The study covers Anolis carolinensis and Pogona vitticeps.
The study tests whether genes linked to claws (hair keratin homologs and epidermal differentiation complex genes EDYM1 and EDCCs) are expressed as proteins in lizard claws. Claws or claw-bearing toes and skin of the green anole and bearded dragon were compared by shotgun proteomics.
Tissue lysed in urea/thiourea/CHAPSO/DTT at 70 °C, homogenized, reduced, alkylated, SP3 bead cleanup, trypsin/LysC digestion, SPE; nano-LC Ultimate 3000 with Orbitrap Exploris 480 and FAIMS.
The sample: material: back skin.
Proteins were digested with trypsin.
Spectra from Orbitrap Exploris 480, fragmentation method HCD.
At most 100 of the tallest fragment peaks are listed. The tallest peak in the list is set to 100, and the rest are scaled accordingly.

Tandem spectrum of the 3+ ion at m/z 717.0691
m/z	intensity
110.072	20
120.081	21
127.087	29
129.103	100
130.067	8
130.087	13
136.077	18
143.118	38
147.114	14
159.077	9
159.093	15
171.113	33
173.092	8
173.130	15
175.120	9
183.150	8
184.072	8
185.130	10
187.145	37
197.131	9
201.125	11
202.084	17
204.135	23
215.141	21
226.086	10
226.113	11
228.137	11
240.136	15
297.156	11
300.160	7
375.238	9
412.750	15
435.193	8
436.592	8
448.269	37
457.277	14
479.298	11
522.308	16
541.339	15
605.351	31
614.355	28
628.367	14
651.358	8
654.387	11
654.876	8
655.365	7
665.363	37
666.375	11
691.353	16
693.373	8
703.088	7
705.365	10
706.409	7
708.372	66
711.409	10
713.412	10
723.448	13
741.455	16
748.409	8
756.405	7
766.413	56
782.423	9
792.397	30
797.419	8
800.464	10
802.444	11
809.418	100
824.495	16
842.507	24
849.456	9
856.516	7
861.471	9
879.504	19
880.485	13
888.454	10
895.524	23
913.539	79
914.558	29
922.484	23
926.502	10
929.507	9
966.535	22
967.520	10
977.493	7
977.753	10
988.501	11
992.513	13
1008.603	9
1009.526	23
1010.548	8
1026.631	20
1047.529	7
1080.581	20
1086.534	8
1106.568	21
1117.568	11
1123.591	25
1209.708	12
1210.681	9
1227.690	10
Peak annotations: {"147.114": "y1", "204.135": "y2", "375.238": "y3", "522.308": "y4", "651.358": "y5", "708.372": "y6", "809.418": "y7", "922.484": "y8", "1009.526": "y9", "1123.591": "y10", "861.471": "y16++", "171.113": "b2", "300.160": "b3", "541.339": "b5", "628.367": "b6", "741.455": "b7", "842.507": "b8", "913.539": "b9", "457.277": "b9++", "1026.631": "b10", "1227.690": "b12", "614.355": "b12++", "129.103": "y1-H2O", "130.087": "y1-NH3", "691.353": "y6-NH3", "792.397": "y7-NH3", "992.513": "y9-NH3", "1106.568": "y10-NH3", "723.448": "b7-H2O", "824.495": "b8-H2O", "412.750": "b8-H2O++", "895.524": "b9-H2O", "448.269": "b9-H2O++", "1008.603": "b10-H2O", "1209.708": "b12-H2O", "1210.681": "b12-NH3", "605.351": "b12-H2O++", "143.118": "a2", "711.409": "precursor-NH3+++", "159.077": "int. TG", "173.092": "int. TA", "173.130": "int. LS-CO", "184.072": "int. NS-H2O", "185.130": "int. AL", "187.145": "int. IT-CO", "197.131": "int. IT-H2O", "201.125": "int. LS", "202.084": "int. NS", "215.141": "int. IT", "228.137": "int. LN", "435.193": "int. TGEF", "120.081": "F immonium"}
Proposed sequence: AVEKLSITALNSLTGEFK[Carbamyl]GK (90%)
Elemental formula: C95H161N25O31
Intensity explained: 65%
Bonds covered: 18 of 19
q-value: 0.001
Protein: Creatine kinase M-type (CKM, A0A6J0T6F6)
Residues: 153-172
Protein's organism: Pogona vitticeps
Order taken from the database: A1-V2